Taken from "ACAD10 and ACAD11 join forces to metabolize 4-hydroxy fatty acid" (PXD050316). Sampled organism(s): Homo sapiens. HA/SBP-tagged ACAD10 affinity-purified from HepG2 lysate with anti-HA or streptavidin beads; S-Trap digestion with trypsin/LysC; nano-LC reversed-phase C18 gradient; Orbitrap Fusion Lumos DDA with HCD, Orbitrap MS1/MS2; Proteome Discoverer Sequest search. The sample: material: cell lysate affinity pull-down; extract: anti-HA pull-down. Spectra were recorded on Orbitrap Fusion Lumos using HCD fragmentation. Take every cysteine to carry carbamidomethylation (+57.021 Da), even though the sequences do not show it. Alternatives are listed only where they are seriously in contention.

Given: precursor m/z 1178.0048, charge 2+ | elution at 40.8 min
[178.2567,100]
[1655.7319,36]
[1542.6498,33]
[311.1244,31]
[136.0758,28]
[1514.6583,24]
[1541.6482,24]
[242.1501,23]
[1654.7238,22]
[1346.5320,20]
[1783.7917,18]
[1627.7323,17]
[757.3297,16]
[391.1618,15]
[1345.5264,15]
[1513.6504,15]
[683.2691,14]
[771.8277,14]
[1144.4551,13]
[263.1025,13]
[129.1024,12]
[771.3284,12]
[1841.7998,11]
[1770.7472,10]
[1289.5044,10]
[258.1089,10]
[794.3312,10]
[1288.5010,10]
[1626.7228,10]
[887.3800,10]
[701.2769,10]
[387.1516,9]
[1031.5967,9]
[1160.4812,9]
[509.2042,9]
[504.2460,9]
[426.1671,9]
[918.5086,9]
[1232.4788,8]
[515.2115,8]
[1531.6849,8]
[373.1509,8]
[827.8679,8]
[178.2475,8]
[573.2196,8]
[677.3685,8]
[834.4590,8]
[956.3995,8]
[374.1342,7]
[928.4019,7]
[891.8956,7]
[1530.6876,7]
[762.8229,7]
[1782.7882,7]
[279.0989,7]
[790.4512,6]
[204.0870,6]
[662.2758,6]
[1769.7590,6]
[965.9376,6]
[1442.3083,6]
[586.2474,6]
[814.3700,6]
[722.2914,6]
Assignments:
311.1244: y2 +YE
573.2196: y4 +FD
701.2769: y5 +Q
814.3700: y6 +L
1769.7590: y16
258.1089: b3 +AGE
387.1516: b4 +E
515.2115: b5 +Q
586.2474: b6 +A
1144.4551: b11
1288.5010: b13 +SG
1345.5264: b14 +G
1541.6482: b16 +PV
771.3284: b16++
1654.7238: b17 +L
827.8679: b17++
1782.7882: b18 +Q
891.8956: b18++
683.2691: y5-H2O
762.8229: b16-NH3++
1513.6504: a16
391.1618: internal QFD
426.1671: internal FDY
504.2460: internal LQFD
136.0758: Y immonium
771.8277: b16++ 13C
1289.5044: b13 13C
1346.5320: b14 13C
1514.6583: a16 13C
1542.6498: b16 13C
1655.7319: b17 13C
Putative peptide: AGEEQAGDDRDSGGPVLQFDYE
Chance of being right: 99%
Molecular formula: C98H143N27O41 | Error: +0.7 ppm | Intensity explained: 52% | Backbone bonds with an ion: 11 of 21 | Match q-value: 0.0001 | Neutral mass: 2353.995 Da | Order taken from the database: A1-E3, G7-D11, S12-G13, P15-V16, F19-D20, Y21-E22